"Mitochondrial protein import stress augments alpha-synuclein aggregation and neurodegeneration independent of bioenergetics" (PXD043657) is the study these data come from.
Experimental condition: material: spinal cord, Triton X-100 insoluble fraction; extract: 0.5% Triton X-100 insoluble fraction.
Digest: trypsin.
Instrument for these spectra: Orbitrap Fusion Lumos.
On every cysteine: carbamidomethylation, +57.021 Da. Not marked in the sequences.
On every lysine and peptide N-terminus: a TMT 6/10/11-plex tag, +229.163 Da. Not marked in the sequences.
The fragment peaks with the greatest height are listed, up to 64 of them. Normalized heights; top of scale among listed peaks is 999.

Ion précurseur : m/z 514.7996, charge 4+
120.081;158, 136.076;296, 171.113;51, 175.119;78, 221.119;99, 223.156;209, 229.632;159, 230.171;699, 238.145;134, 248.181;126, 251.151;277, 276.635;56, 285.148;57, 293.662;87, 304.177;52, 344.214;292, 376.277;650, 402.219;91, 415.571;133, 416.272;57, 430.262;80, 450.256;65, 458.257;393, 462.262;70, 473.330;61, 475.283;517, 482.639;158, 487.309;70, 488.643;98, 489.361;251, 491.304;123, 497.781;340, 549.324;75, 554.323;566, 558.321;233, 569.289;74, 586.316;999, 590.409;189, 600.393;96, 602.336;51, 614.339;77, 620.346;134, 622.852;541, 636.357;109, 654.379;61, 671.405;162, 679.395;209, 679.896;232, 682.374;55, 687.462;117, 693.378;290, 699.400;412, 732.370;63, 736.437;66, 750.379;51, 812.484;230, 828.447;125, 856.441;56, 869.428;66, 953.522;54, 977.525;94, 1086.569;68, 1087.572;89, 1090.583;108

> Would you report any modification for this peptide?
Modifications to report: none.

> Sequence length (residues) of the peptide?
It contains 13 residues.

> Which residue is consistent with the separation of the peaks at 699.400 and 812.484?
Observed 113.084, residue mass 113.084, matched to leucine or isoleucine (L/I).

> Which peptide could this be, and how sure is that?
NNQLLHLAFREDK
Conf.: 99%

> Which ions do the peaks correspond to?
376.277 (y1) | 491.304 (y2) | 620.346 (y3) | 462.262 (y5++) | 497.781 (y6++) | 554.323 (y7++) | 622.852 (y8++) | 415.571 (y8+++) | 679.395 (y9++) | 344.214 (b1) | 458.257 (b2) | 586.316 (b3) | 699.400 (b4) | 812.484 (b5) | 602.336 (y3-H2O) | 977.525 (y6-NH3) | 614.339 (y8-NH3++) | 569.289 (b3-NH3) | 682.374 (b4-NH3) | 430.262 (a2) | 558.321 (a3) | 671.405 (a4) | 223.156 (internal LH-CO) | 251.151 (internal LH) | 304.177 (internal FR) | 120.081 (immonium F) | 230.171 (tag ion) | 679.896 (y9++ 13C)

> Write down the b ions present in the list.
b1, b2, b3, b4 and b5.

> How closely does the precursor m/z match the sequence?
Error in ppm: +3.0 (calculated m/z 514.7981).

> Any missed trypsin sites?
Number missed: 1, directly after R10.

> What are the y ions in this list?
y1, y2, y3, y5, y6, y7, y8 and y9.